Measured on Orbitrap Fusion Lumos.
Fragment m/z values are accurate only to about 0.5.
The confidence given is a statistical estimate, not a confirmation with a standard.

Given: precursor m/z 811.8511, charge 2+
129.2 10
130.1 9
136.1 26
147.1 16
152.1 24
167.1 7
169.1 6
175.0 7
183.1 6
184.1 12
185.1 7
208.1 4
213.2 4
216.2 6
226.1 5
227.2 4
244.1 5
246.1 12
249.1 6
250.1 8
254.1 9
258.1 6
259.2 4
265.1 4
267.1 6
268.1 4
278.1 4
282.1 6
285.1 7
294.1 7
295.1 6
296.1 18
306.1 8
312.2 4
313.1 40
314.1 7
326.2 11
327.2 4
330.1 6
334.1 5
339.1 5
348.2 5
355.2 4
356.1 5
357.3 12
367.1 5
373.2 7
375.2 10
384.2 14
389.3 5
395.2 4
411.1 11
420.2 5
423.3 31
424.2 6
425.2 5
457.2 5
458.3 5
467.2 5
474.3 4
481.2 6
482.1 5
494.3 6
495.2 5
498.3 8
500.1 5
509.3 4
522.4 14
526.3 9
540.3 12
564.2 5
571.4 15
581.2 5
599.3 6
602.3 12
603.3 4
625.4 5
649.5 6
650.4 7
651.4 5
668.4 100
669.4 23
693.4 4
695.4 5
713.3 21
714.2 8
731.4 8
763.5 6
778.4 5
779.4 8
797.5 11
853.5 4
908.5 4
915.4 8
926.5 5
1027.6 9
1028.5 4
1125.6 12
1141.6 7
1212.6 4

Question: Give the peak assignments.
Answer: y1 +K (147.1); y2 +V (246.1); y3 +E (375.2); y4 +V (474.3); y5 +P (571.4); y6 +P (668.4); y7 +E (797.5); y8 +E (926.5); y9 +T (1027.6); y10 +N (1141.6); y11 +A (1212.6); b2 +S(ph)N (282.1); b3 +E (411.1); y1-H2O (129.2); y3-H2O (357.3); y6-H2O (650.4); y7-H2O (779.4); y8-H2O (908.5); b2-H3PO4 (184.1); b2-NH3 (265.1); b3-H3PO4 (313.1); b4-H3PO4 (384.2); b5-H3PO4 (498.3); b6-H3PO4 (599.3); a2 (254.1); y6 M+1 (669.4); y9 M+1 (1028.5)

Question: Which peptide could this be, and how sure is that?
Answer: S(ph)NEANTEEPPVEVK [99%]

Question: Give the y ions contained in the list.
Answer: y1, y2, y3, y4, y5, y6, y7, y8, y9, y10 and y11.

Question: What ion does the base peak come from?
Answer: m/z 668.4 corresponds to y6, i.e. the last 6 residues (PPVEVK), charge 1+.